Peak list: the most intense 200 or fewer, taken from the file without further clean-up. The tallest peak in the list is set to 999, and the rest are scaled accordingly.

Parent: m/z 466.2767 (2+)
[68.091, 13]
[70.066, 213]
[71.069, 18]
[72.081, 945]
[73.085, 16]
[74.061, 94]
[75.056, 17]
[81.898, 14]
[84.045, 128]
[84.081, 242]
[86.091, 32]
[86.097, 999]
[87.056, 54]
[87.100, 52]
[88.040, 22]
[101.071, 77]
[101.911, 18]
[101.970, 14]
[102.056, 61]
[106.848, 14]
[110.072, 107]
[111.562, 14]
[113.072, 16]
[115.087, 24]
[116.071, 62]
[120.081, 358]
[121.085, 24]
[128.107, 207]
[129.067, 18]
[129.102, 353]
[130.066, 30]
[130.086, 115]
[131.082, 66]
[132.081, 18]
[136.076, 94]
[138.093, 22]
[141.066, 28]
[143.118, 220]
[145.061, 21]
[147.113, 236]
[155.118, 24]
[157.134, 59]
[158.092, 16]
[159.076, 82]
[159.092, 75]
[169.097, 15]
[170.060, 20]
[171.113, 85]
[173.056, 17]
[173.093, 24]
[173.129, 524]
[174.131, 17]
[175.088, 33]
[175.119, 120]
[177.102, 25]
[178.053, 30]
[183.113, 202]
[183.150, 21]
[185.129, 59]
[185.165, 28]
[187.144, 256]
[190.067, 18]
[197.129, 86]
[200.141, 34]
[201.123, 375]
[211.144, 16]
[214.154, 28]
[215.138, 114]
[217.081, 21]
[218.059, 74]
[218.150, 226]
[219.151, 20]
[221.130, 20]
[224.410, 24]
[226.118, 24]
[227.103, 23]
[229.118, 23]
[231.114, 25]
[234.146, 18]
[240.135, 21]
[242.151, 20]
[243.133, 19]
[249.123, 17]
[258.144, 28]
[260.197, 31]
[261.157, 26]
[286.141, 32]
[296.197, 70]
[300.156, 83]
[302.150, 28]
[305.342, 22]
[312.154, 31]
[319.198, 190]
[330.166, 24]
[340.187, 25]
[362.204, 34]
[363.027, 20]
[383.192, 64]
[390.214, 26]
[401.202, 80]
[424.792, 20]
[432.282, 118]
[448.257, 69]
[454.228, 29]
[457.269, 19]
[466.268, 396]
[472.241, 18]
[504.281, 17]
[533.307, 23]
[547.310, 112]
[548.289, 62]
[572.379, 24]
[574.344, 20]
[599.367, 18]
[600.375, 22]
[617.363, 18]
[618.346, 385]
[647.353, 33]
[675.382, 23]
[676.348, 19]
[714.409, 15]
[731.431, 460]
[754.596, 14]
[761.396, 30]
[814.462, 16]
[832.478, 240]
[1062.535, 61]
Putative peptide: VTLADLTAK, confident, 99%
PTMs: none
Elemental formula: C41H74N10O14
Theoretical neutral mass: 930.5386 Da
Precursor mass error: +0.3 ppm
Source protein: Tetratricopeptide SHNi-TPR domain-containing protein (BJF96_g7130, A0A2J8BY16)
Position in protein: 61-69
Species: Verticillium dahliae
Residues whose order the peaks leave open: none
Peaks accounted for:
- 72.081: V immonium
- 73.085: V immonium iso1
- 74.061: T immonium
- 84.081: K-17 immonium
- 86.097: L/I immonium
- 87.100: L/I immonium iso1
- 88.040: D immonium
- 129.102: y1-18
- 130.086: y1-17
- 147.113: y1
- 157.134: LA-28 internal
- 173.093: TA internal
- 173.129: a2
- 174.131: a2 iso1
- 183.113: b2-18
- 185.129: LA internal
- 187.144: TL-28 internal
- 197.129: TL-18 internal
- 200.141: y2-18
- 201.123: b2
- 215.138: TL internal
- 218.150: y2
- 229.118: DL internal
- 296.197: b3-18
- 300.156: LAD internal
- 312.154: DLT-18 internal
- 319.198: y3
- 330.166: DLT internal
- 401.202: TLAD internal
- 432.282: y4
- 457.269: prec-18(2+)
- 547.310: y5
- 618.346: y6
- 714.409: b7
- 731.431: y7
- 814.462: y8-18
- 832.478: y8

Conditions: Source organism: Verticillium dahliae JR2. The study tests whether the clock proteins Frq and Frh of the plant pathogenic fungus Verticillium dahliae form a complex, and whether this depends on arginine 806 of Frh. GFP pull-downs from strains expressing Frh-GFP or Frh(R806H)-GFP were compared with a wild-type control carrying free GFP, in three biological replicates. Sample conditions: strain: JR2; material: mycelium; medium: simulated xylem medium; time: 2 days; extract: GFP pull-down eluate. Peptides were generated by digestion with trypsin. Data acquired on Q Exactive HF. Where isotope peaks gave a fragment's charge, it was converted to its singly charged m/z.